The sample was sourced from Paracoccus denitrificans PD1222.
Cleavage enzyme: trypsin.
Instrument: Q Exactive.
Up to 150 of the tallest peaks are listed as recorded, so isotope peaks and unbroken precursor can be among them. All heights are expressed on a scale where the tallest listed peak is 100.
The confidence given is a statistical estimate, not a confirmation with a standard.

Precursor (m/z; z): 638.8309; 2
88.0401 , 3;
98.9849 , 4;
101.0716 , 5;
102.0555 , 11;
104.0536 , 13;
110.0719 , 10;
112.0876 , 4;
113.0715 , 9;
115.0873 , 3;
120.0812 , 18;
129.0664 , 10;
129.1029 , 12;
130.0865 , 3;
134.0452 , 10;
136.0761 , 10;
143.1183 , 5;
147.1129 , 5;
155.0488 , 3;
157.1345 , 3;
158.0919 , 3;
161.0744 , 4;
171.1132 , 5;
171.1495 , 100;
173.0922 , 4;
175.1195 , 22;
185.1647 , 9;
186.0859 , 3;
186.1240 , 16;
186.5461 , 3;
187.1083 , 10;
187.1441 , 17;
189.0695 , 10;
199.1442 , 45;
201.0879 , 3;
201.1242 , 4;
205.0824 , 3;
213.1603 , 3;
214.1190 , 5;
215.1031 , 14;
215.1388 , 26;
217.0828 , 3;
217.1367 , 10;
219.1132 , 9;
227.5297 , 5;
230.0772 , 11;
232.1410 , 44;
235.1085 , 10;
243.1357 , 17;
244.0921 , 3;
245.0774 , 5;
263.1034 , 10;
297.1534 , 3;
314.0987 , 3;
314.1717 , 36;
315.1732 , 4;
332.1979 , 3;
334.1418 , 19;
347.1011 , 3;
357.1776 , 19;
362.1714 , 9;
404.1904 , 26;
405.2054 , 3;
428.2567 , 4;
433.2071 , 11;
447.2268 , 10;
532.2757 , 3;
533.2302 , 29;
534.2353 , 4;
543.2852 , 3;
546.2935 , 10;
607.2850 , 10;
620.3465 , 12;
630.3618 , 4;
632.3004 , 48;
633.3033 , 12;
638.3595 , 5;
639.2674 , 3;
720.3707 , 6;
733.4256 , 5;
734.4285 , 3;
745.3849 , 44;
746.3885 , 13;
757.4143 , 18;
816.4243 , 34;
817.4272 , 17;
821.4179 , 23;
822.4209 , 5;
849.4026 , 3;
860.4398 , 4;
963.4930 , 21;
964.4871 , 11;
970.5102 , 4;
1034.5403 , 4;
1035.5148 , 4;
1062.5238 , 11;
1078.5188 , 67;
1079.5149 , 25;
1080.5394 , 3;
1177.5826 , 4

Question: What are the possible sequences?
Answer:
1. VVDFALVEGDGR (almost certain)

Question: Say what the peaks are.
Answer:
88.0401,imm D
102.0555,imm E
112.0876,imm R-NH3
120.0812,imm F
158.0919,y1-NH3
171.1495,a2
175.1195,y1
185.1647,int(LV-CO)
187.1083,int(VD-CO)
199.1442,b2
213.1603,int(LV)
215.1031,int(VD)
219.1132,int(FA)
230.0772,int(GDG)
232.1410,y2
235.1085,int(DF-CO)
263.1034,int(DF)
314.1717,b3
315.1732,b3 isotope
332.1979,int(FAL)
334.1418,int(DFA)
362.1714,int(VDF)
404.1904,y4
433.2071,int(VDFA)
447.2268,int(DFAL)
532.2757,b5
533.2302,y5
534.2353,y5 isotope
632.3004,y6
633.3033,y6 isotope
745.3849,y7
746.3885,y7 isotope
816.4243,y8
817.4272,y8 isotope
963.4930,y9
1078.5188,y10
1079.5149,y10 isotope
1177.5826,y11

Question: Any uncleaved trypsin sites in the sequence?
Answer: No missed sites.

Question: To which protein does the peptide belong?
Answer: Holliday junction branch migration complex subunit RuvB (ruvB, A1AZW1), residues 229 to 240.

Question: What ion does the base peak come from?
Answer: m/z 171.1495: a2, the first 2 residues (VV), charge 1+, minus CO.